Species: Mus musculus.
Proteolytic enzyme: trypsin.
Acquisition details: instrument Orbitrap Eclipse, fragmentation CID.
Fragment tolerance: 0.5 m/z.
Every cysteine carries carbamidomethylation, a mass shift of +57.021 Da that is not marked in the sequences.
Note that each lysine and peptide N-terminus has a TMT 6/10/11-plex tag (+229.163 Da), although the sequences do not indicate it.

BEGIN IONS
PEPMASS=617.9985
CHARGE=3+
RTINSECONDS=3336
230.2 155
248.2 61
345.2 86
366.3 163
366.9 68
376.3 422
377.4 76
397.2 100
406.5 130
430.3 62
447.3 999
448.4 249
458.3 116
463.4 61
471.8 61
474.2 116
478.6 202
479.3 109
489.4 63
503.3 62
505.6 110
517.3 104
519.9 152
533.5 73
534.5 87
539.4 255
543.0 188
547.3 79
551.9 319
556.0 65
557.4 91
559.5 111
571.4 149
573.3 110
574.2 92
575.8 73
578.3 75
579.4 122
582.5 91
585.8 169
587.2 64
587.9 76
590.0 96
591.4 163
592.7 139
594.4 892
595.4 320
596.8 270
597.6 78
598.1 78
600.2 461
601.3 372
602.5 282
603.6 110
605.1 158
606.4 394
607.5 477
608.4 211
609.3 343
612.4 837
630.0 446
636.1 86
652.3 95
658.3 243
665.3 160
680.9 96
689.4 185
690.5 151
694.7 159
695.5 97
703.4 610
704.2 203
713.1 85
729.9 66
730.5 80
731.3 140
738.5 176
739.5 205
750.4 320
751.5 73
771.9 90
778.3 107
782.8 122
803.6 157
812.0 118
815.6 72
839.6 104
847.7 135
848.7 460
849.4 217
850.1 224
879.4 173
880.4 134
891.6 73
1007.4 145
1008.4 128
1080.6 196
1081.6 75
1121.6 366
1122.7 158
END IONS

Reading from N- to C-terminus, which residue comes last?
K = lysine.

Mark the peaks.
376.3 -> y1 | 447.3 -> y2 | 594.4 -> y3 | 731.3 -> y4 | 366.3 -> y4(2+) | 551.9 -> y7(2+) | 750.4 -> b4 | 1121.6 -> b7 | 630.0 -> b8(2+) | 703.4 -> b9(2+) | 430.3 -> y2-NH3 | 729.9 -> b10-H2O(2+) | 377.4 -> y1 isotope | 448.4 -> y2 isotope | 595.4 -> y3 isotope | 751.5 -> b4 isotope | 1122.7 -> b7 isotope

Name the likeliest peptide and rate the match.
* MLFEEQNHFAK 99%

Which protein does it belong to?
Chromosome-associated kinesin KIF4 (Kif4, P33174), residues 902 to 912.